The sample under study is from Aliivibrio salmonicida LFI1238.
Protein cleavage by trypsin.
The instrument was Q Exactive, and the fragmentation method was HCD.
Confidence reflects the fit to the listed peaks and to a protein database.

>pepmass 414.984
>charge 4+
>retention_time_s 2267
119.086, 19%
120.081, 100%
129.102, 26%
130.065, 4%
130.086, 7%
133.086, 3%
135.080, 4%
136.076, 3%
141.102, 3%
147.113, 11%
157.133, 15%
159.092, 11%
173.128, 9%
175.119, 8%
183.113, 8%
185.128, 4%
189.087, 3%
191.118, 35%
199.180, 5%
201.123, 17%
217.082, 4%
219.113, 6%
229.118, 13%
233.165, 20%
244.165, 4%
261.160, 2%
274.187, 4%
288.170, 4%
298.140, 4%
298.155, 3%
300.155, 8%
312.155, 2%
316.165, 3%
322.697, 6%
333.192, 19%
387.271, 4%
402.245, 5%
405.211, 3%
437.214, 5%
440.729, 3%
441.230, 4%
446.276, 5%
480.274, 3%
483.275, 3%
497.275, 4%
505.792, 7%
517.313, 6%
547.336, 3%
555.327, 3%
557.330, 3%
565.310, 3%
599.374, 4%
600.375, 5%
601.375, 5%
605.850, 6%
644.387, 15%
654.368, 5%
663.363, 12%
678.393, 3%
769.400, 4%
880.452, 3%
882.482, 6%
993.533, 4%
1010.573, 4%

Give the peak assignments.
* 147.113 = y1
* 333.192 = y2
* 446.276 = y3
* 517.313 = y4
* 654.368 = y5
* 769.400 = y6
* 882.482 = y7
* 1010.573 = y8
* 505.792 = y8²⁺
* 555.327 = y9²⁺
* 605.850 = y10²⁺
* 663.363 = y11²⁺
* 480.274 = y12³⁺
* 219.113 = b2
* 129.102 = y1-H2O
* 130.086 = y1-NH3
* 316.165 = y2-NH3
* 497.275 = y8-NH3²⁺
* 191.118 = a2
* 157.133 = int AI-CO
* 173.128 = int TV-CO
* 183.113 = int TV-H2O
* 185.128 = int AI
* 189.087 = int DT-CO
* 201.123 = int TV
* 217.082 = int DT
* 229.118 = int LD
* 233.165 = int FL-CO
* 261.160 = int FL
* 437.214 = int LDHA
* 120.081 = imm F
* 159.092 = imm W

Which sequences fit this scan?
AFLDTVKLDHAIWK, probability 99%

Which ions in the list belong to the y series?
y1, y2, y3, y4, y5, y6, y7, y8, y9, y10, y11 and y12.